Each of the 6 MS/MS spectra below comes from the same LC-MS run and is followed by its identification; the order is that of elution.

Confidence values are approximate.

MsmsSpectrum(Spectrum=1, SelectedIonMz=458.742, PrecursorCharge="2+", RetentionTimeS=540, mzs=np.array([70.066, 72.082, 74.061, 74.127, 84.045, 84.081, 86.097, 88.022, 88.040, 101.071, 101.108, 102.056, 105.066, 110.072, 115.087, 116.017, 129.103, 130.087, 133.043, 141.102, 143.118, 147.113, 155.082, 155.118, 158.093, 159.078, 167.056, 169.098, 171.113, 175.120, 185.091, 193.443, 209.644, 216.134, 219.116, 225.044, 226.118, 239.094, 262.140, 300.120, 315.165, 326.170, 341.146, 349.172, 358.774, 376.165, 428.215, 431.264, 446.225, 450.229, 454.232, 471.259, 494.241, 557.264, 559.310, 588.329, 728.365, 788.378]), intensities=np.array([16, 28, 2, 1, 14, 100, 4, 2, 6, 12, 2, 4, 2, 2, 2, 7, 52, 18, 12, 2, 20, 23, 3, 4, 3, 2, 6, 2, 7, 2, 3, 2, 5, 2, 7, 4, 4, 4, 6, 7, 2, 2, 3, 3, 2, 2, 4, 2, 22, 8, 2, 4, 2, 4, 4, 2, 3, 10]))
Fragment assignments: 147.113 -> y1 +K, 262.140 -> y2 +D, 349.172 -> y3 +S, 446.225 -> y4 +P, 559.310 -> y5 +L, 788.378 -> y8 +GGD, 471.259 -> b5, 129.103 -> y1-H2O, 130.087 -> y1-NH3, 428.215 -> y4-H2O, 169.098 -> b2-NH3, 226.118 -> b3-NH3, 341.146 -> b4-NH3, 454.232 -> b5-NH3, 101.108 -> a1, 450.229 -> p-NH3²⁺, 300.120 -> int PSD, 326.170 -> int DLP, 70.066 -> immonium P, 84.081 -> immonium K-NH3, 86.097 -> immonium L/I, 88.040 -> immonium D
Candidates:
1. KGGDLPSDK (prob. 0.99)
PTMs: none
Cleavages seen: 6 of 8
Protein: Neurofascin (NFASC, A0ABI7YDU5)
Stretches of unproven order: G2-D4

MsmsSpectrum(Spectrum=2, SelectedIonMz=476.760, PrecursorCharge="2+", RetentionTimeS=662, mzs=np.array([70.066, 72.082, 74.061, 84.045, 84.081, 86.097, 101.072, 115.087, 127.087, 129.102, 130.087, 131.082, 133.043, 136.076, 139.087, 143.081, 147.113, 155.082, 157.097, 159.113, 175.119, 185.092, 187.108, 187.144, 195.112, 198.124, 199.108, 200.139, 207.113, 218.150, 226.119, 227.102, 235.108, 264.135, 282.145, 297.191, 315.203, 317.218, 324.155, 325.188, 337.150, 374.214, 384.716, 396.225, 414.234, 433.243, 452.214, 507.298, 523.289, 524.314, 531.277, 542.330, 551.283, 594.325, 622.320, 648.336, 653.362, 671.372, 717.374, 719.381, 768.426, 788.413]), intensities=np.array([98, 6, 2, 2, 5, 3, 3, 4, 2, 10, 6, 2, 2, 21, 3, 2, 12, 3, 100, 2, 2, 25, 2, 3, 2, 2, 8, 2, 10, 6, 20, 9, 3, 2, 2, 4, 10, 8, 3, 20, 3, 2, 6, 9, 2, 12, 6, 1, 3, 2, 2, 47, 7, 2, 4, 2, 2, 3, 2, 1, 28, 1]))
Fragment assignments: 147.113 -> y1 +K, 218.150 -> y2 +A, 317.218 -> y3 +V, 542.330 -> y5 +PQ, 671.372 -> y6 +E, 768.426 -> y7 +P, 384.716 -> y7²⁺, 433.243 -> y8²⁺ +P, 185.092 -> b2 +SP, 282.145 -> b3 +P, 129.102 -> y1-H2O, 130.087 -> y1-NH3, 200.139 -> y2-H2O, 653.362 -> y6-H2O, 264.135 -> b3-H2O, 157.097 -> a2, 195.112 -> int PP, 198.124 -> int PQ-CO, 199.108 -> int PE-CO, 226.119 -> int PQ, 227.102 -> int PE, 324.155 -> int PPE, 325.188 -> int PQV, 396.225 -> int PQVA, 452.214 -> int PEPQ, 551.283 -> int PEPQV, 622.320 -> int PEPQVA, 648.336 -> int PPEPQV, 70.066 -> immonium P, 72.082 -> immonium V, 84.045 -> immonium E-H2O, 84.081 -> immonium K-NH3, 101.072 -> immonium Q
Candidates:
1. SPPEPQVAK (prob. 0.99)
PTMs: none
Cleavages seen: 7 of 8
Protein: NADH-cytochrome b5 reductase (CYB5R1, A0ABI7XJ57)
Stretches of unproven order: P5-Q6
Probable second peptide in the scan: YASVSEPAK, charge 2, m/z 476.24; its peaks: 235.108 -> b2, 315.203 -> y3, 531.277 -> y5, 717.374 -> y7, 788.413 -> y8

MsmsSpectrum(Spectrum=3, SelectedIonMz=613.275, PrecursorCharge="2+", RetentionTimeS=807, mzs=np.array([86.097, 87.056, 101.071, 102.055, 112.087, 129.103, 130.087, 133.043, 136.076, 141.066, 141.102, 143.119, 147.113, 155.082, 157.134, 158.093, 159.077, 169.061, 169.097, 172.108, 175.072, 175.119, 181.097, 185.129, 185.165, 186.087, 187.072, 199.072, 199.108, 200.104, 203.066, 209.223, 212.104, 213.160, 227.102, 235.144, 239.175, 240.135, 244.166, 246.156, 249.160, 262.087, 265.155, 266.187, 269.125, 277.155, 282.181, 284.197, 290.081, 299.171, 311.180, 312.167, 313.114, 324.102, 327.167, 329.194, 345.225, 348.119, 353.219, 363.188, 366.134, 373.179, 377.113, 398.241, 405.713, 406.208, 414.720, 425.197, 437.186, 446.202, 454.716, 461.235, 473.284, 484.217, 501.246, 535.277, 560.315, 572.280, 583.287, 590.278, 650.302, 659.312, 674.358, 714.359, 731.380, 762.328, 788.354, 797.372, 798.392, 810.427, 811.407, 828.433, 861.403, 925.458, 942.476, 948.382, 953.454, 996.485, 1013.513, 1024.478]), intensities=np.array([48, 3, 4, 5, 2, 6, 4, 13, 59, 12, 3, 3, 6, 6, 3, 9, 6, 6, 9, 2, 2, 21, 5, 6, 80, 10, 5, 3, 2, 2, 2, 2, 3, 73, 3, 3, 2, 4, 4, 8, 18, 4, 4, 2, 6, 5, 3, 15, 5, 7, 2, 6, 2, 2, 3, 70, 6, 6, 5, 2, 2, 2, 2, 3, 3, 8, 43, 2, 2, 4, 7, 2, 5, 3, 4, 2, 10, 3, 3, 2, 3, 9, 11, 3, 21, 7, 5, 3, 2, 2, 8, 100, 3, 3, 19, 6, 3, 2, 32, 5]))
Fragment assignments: 175.119 -> y1 +R, 329.194 -> y3 +PG, 501.246 -> y5 +GD, 572.280 -> y6 +A, 659.312 -> y7 +S, 788.354 -> y8 +E, 948.382 -> y9 +C[+57.0215], 277.155 -> b2 +LY, 437.186 -> b3 +C[+57.0215], 158.093 -> y1-NH3, 311.180 -> y3-H2O, 312.167 -> y3-NH3, 484.217 -> y5-NH3, 249.160 -> a2, 377.113 -> int C[+57.0215]ES, 86.097 -> immonium L/I, 102.055 -> immonium E, 112.087 -> immonium R-NH3, 133.043 -> immonium C(cam), 136.076 -> immonium Y
Candidates:
1. LYC[+57.0215]ESAGDPGR via the M+1 peak (prob. 0.85)
2. other (prob. 0.15)
PTMs: carbamidomethylation on C3
Cleavages seen: 7 of 10
Stretches of unproven order: L1-Y2, G7-D8, P9-G10
Probable second peptide in the scan: VLANPGNSQVAR, charge 2, m/z 613.34; its peaks: 213.160 -> b2, 246.156 -> y2, 284.197 -> b3, 345.225 -> y3, 398.241 -> b4, 473.284 -> y4, 560.315 -> y5, 674.358 -> y6, 731.380 -> y7, 828.433 -> y8, 942.476 -> y9, 1013.513 -> y10

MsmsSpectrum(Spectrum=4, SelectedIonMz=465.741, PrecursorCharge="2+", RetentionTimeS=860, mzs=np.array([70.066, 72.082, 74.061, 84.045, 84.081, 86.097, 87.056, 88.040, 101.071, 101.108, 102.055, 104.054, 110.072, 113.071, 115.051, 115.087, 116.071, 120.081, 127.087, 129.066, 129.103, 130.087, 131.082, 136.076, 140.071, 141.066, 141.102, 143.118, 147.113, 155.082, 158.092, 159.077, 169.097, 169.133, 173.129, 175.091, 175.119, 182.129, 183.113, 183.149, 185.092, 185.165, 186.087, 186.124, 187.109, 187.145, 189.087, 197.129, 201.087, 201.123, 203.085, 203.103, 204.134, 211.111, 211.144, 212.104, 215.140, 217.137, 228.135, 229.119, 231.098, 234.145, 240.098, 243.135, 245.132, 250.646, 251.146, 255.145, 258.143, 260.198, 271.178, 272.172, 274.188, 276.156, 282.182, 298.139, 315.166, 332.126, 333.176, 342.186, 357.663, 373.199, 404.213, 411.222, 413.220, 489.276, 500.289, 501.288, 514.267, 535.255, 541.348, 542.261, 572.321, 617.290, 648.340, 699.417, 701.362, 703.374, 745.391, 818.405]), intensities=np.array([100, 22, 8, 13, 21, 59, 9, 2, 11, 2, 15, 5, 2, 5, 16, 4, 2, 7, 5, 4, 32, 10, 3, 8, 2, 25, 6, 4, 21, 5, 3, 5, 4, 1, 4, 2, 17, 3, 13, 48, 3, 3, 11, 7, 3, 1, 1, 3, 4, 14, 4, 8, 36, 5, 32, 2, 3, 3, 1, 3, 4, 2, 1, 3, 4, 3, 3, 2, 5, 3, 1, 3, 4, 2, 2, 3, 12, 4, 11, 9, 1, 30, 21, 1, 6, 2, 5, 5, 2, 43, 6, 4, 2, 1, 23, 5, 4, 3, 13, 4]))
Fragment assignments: 147.113 -> y1 +K, 204.134 -> y2 +G, 333.176 -> y3 +E, 404.213 -> y4 +A, 535.255 -> y5 +M, 648.340 -> y6 +L, 745.391 -> y7 +P, 373.199 -> y7²⁺, 115.051 -> b2 +GG, 186.087 -> b3 +A, 129.103 -> y1-H2O, 130.087 -> y1-NH3, 186.124 -> y2-H2O, 187.109 -> y2-NH3, 315.166 -> y3-H2O, 87.056 -> a2, 158.092 -> a3, 101.071 -> int GA-CO, 129.066 -> int GA, 141.102 -> int AP-CO, 169.097 -> int AP, 175.091 -> int MA-CO, 183.149 -> int PL-CO, 201.087 -> int AE, 203.085 -> int MA, 211.144 -> int PL, 217.137 -> int LM-CO, 245.132 -> int LM, 282.182 -> int APL, 332.126 -> int MAE, 342.186 -> int PLM, 413.220 -> int APLM, 542.261 -> int PLMAE, 70.066 -> immonium P, 84.045 -> immonium E-H2O, 84.081 -> immonium K-NH3, 86.097 -> immonium L/I, 101.108 -> immonium K, 102.055 -> immonium E, 104.054 -> immonium M
Candidates:
1. GGAPLMAEGK (prob. 0.99)
PTMs: none
Cleavages seen: 8 of 9
Protein: Ganglioside induced differentiation associated protein 1 (GDAP1, A0ABI7W8S8)
Stretches of unproven order: none

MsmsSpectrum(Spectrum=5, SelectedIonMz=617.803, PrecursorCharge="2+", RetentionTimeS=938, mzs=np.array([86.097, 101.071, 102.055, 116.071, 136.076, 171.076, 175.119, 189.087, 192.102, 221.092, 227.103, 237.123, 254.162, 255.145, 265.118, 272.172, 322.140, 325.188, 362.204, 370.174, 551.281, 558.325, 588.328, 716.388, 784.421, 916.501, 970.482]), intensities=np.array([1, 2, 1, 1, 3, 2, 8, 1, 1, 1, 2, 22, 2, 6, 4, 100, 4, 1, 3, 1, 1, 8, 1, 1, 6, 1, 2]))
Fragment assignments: 362.204 -> y4, 558.325 -> y6 +PV, 784.421 -> y8 +PE, 970.482 -> y10 +GE, 265.118 -> b2 +TY, 322.140 -> b3 +G, 237.123 -> a2, 325.188 -> int PVGA, 551.281 -> int PEPVGA, 102.055 -> immonium E, 136.076 -> immonium Y
Candidates:
1. TYGEPEPVGASK (prob. 0.90)
PTMs: none
Cleavages seen: 5 of 11
Protein: LEM domain-containing protein (EMD, A0ABI7VTM4)
Stretches of unproven order: T1-Y2, P5-E6, P7-V8, G9-K12

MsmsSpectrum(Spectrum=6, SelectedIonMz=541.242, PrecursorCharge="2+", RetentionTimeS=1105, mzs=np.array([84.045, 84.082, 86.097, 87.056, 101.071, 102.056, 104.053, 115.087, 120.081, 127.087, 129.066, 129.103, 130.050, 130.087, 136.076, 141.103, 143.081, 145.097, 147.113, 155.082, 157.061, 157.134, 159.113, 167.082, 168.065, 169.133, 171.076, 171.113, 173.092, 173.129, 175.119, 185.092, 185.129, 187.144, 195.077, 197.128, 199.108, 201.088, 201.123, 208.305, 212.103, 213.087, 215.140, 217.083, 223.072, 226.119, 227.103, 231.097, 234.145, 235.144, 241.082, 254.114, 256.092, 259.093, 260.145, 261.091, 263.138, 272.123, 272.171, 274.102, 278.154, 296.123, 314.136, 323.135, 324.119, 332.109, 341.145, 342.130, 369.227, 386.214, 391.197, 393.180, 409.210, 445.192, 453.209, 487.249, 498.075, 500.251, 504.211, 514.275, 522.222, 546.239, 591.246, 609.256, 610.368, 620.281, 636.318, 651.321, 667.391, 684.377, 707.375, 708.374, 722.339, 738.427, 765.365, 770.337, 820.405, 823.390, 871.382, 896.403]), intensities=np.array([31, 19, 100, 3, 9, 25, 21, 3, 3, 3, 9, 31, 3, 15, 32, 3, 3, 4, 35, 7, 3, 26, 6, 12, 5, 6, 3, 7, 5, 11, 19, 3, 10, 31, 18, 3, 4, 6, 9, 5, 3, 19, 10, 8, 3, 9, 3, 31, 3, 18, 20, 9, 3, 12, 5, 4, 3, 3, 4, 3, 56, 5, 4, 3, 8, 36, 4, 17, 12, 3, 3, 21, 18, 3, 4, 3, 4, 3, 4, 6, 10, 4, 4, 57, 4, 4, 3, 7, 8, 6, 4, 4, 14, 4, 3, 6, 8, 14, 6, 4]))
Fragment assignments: 147.113 -> y1 +K, 278.154 -> y2 +M, 393.180 -> y3 +D, 522.222 -> y4 +E, 609.256 -> y5 +S, 722.339 -> y6 +L, 823.390 -> y7 +T, 259.093 -> b2 +EE, 129.103 -> y1-H2O, 130.087 -> y1-NH3, 260.145 -> y2-H2O, 504.211 -> y4-H2O, 591.246 -> y5-H2O, 296.123 -> y5-H2O²⁺, 241.082 -> b2-H2O, 342.130 -> b3-H2O, 102.056 -> a1, 231.097 -> a2, 173.129 -> int LS-CO, 187.144 -> int TL-CO, 197.128 -> int TL-H2O, 201.123 -> int LS, 215.140 -> int TL, 217.083 -> int SE, 332.109 -> int SED, 445.192 -> int LSED, 84.045 -> immonium E-H2O, 84.082 -> immonium K-NH3, 86.097 -> immonium L/I, 104.053 -> immonium M
Candidates:
1. EETLSEDMK (prob. 0.99)
PTMs: none
Cleavages seen: 7 of 8
Protein: Ankyrin 2 (ANK2, A0ABI7Y0V4)
Stretches of unproven order: none

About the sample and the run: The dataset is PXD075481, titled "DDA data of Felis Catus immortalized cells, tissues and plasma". The sample derives from Felis catus. Sample conditions: material: brain tissue; health: healthy. Protease used: trypsin. Mass spectrometer Q Exactive HF, fragmentation HCD.